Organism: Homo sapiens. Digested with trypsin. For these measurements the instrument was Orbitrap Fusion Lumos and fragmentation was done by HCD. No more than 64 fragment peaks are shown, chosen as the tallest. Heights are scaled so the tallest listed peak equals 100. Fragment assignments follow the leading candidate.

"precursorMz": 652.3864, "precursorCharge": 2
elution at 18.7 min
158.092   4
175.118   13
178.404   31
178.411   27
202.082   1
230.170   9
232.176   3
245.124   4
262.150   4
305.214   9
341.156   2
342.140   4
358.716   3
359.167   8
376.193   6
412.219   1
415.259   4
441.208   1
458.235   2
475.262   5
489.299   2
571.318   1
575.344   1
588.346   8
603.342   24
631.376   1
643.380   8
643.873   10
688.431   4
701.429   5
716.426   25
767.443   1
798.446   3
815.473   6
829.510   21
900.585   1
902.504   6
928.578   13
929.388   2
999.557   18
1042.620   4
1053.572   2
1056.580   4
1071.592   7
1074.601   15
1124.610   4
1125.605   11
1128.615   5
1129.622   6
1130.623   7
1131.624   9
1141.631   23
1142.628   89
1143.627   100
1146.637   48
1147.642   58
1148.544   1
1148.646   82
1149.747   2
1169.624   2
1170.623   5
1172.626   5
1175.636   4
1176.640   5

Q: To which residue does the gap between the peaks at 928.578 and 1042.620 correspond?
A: For a gap of 114.042, the match is asparagine (N), with residue mass 114.043.

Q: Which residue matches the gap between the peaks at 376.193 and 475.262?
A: Observed difference: 99.069. Matching residue: valine (V). Residue mass: 99.068.

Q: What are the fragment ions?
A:
  175.12 y1
  262.15 y2
  376.19 y3
  475.26 y4
  588.35 y5
  701.43 y6
  815.47 y7
  902.50 y8
  489.30 b2
  603.34 b3
  716.43 b4
  829.51 b5
  928.58 b6
  1042.62 b7
  158.09 y1-NH3
  245.12 y2-NH3
  359.17 y3-NH3
  458.24 y4-NH3
  571.32 y5-NH3
  798.45 y7-NH3
  575.34 a3
  688.43 a4
  900.59 a6
  643.38 precursor-H2O^2
  643.87 precursor-NH3^2
  305.21 intact tag

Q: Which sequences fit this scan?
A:
1. [TMTpro]-PSNILVNSR	confident, 99%